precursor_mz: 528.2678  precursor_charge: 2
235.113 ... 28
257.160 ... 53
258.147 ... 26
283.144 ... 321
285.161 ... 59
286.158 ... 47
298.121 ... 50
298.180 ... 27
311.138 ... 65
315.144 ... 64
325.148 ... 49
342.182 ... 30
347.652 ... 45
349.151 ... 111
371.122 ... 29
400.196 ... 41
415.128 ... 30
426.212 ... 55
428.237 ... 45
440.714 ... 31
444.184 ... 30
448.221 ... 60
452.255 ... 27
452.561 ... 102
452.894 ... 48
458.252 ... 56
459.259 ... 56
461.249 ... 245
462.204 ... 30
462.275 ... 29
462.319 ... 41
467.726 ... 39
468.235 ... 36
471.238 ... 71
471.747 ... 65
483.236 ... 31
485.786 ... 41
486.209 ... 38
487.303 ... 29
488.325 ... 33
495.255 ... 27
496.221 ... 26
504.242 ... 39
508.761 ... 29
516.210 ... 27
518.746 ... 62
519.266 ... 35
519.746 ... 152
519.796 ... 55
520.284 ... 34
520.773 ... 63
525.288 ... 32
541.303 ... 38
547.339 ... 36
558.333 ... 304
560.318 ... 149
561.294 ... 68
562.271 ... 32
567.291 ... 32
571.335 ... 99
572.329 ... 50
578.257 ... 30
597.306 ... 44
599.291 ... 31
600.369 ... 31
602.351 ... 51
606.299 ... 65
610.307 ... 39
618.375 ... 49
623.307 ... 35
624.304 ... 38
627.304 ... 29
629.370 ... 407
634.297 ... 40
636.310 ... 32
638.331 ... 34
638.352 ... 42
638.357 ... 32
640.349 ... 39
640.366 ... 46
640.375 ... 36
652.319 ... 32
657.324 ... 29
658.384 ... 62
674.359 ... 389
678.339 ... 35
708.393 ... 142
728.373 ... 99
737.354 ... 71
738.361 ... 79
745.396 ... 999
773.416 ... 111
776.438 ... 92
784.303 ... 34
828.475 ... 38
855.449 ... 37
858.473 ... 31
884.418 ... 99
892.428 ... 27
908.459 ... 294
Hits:
- FYANVWQK	99%
PTMs: none; Calculated mass: 1054.5236 Da; Error: -2.4 ppm; Share of listed intensity explained: 37%; Bond coverage: 5 of 7
Annotation:
  461.249 y3
  560.318 y4
  674.359 y5
  745.396 y6
  908.459 y7
  311.138 b2
  496.221 b4
  257.160 y2-H2O
  258.147 y2-NH3
  728.373 y6-NH3
  578.257 b5-NH3
  283.144 a2
  519.266 p-H2O++
  400.196 internal NVW
  448.221 internal YANV
Another precursor seems to contribute: NSFHIWPR [z=2] - b3 349.151, y3 458.252, b4 486.209, y4 571.335, b5 599.291, y5 708.393

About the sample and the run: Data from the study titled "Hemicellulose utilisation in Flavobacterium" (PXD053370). The sample originates from Flavobacterium sp. F52. Sample conditions: material: whole cells; medium: minimal A medium with glucose. Cleaved with trypsin. The mass spectrometer used for acquisition was Orbitrap Fusion.